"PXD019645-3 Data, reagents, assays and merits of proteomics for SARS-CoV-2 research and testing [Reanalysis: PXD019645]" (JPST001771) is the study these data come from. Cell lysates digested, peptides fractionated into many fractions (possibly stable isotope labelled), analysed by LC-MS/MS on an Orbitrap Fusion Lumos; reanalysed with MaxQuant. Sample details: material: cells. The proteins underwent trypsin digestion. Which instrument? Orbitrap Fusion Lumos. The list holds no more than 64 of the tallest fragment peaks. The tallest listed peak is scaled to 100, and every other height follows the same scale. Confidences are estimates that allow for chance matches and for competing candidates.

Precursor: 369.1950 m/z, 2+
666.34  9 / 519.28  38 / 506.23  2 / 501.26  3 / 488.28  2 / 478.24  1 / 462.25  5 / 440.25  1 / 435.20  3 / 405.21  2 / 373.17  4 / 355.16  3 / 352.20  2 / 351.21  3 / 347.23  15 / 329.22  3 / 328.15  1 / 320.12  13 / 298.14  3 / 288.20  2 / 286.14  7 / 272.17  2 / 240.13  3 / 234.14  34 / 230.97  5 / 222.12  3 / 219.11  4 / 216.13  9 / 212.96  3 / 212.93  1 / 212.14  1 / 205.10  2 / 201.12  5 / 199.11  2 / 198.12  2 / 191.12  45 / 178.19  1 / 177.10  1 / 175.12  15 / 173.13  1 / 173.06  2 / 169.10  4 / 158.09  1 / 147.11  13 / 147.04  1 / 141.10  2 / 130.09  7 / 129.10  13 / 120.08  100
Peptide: AFGDLSK, probability 0.99
Molecular formula: C33H52N8O11; Precursor error: -0.1 ppm; Intensity explained: 82%; Bonds covered: 6 of 6; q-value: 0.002; Observed mass: 736.375 Da
Interpreted peaks: 147.11: y1, 234.14: y2, 347.23: y3, 462.25: y4, 519.28: y5, 666.34: y6, 219.11: b2, 129.10: y1-H2O, 130.09: y1-NH3, 216.13: y2-H2O, 329.22: y3-H2O, 501.26: y5-H2O, 191.12: a2, 173.06: GD internal, 173.13: LS-CO internal, 177.10: FG-CO internal, 201.12: LS internal, 205.10: FG internal, 286.14: GDL internal, 320.12: FGD internal, 373.17: GDLS internal, 120.08: Imm-F